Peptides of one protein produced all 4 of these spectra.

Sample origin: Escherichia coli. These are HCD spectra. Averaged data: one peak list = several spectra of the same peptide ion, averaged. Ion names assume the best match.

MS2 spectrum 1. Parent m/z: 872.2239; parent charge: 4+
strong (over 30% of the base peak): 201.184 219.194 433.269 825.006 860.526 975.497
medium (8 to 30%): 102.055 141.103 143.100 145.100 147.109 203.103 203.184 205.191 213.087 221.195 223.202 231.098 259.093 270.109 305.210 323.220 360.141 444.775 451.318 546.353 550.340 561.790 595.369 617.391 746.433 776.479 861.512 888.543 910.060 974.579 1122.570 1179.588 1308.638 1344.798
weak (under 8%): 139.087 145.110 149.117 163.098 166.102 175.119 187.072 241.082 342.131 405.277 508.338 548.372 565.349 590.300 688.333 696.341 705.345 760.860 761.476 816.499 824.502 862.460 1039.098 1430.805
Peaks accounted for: 451.318 y1, 508.338 y2, 595.369 y3, 888.543 y6, 444.775 y6^2+, 776.479 y12^2+, 825.006 y13^2+, 550.340 y13^3+, 860.526 y14^2+, 910.060 y15^2+, 974.579 y16^2+, 1039.098 y17^2+, 433.269 b1, 546.353 b2, 617.391 b3, 746.433 b4, 975.497 b6, 1122.570 b7, 1179.588 b8, 1308.638 b9, 816.499 y13-NH3^2+, 405.277 a1, 187.072 int. GE, 203.103 int. ET-CO, 213.087 int. ET-H2O, 231.098 int. ET, 241.082 int. EE-H2O, 259.093 int. EE, 342.131 int. ETE-H2O, 360.141 int. ETE, 565.349 int. PPTLR, 102.055 Imm-E, 305.210 whole tag
Peptide call: [+304.2054]-QLAEDNFGETEEVAPPTLRPVPPVSGK[+304.2054]
Certainty: 0.99

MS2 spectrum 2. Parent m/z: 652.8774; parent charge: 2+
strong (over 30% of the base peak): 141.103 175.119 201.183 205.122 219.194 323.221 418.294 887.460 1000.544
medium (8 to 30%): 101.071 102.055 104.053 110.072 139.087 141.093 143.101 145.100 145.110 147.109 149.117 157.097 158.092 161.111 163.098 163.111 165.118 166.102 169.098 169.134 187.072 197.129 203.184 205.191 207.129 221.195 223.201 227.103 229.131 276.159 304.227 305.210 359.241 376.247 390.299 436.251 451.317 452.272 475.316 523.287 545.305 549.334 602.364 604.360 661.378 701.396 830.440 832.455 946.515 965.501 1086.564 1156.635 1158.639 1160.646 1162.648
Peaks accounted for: 175.119 y1, 359.241 y3, 545.305 y5, 701.396 y7, 830.440 y8, 887.460 y9, 418.294 b1, 475.316 b2, 604.360 b3, 661.378 b4, 946.515 b7, 158.092 y1-NH3, 229.131 y2-NH3, 390.299 a1, 102.055 Imm-E, 305.210 whole tag
Peptide call: [+304.2054]-LGEGVGELAR
Certainty: 0.99

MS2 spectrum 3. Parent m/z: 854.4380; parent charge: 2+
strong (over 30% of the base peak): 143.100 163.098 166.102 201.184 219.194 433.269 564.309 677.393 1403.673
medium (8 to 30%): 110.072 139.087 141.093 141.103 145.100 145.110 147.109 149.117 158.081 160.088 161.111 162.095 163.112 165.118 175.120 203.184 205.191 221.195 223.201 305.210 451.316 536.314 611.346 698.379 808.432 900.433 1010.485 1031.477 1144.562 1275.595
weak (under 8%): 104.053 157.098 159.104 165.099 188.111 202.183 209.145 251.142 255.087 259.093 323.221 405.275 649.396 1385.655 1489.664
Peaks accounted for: 451.316 y1, 611.346 y2, 698.379 y3, 900.433 y5, 1031.477 y6, 1144.562 y7, 1275.595 y8, 433.269 b1, 564.309 b2, 677.393 b3, 808.432 b4, 1010.485 b6, 405.275 a1, 536.314 a2, 649.396 a3, 104.053 Imm-M, 305.210 whole tag
Peptide call: [+304.2054]-QMLMSDSC[+57.0215]K[+304.2054]
Certainty: 0.99

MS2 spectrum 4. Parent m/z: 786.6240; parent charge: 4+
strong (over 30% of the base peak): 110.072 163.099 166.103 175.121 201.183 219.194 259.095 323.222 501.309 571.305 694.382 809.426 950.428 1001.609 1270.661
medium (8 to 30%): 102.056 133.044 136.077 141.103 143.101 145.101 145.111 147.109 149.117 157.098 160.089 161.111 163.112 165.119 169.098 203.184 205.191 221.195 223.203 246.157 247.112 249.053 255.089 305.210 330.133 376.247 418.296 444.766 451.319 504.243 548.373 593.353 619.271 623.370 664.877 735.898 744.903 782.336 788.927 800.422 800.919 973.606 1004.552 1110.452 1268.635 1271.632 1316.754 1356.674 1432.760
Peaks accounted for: 175.121 y1, 246.157 y2, 504.243 y4, 619.271 y5, 782.336 y6, 950.428 y8, 1110.452 y9, 444.766 b5^2+, 1001.609 b6, 501.309 b6^2+, 593.353 b8^2+, 694.382 b10^2+, 744.903 b11^2+, 809.426 b12^2+, 735.898 b11-H2O^2+, 800.422 b12-H2O^2+, 800.919 b12-NH3^2+, 973.606 a6, 330.133 int. EEA, 102.056 Imm-E, 133.044 Imm-C(cam), 136.077 Imm-Y, 305.210 whole tag
Peptide call: [+304.2054]-REQLGLPSSDTEISDTC[+57.0215]PAYDEEAR
Certainty: 0.99

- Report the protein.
  PEP-dependent dihydroxyacetone kinase, phosphoryl donor subunit DhaM (dhaM, P37349).

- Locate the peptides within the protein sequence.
  LGEGVGELAR (13-22), QMLMSDSCK (23-31), REQLGLPSSDTEISDTCPAYDEEAR (132-156), QLAEDNFGETEEVAPPTLRPVPPVSGK (233-259).

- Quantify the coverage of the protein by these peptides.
  71 of 472 residues covered (15%).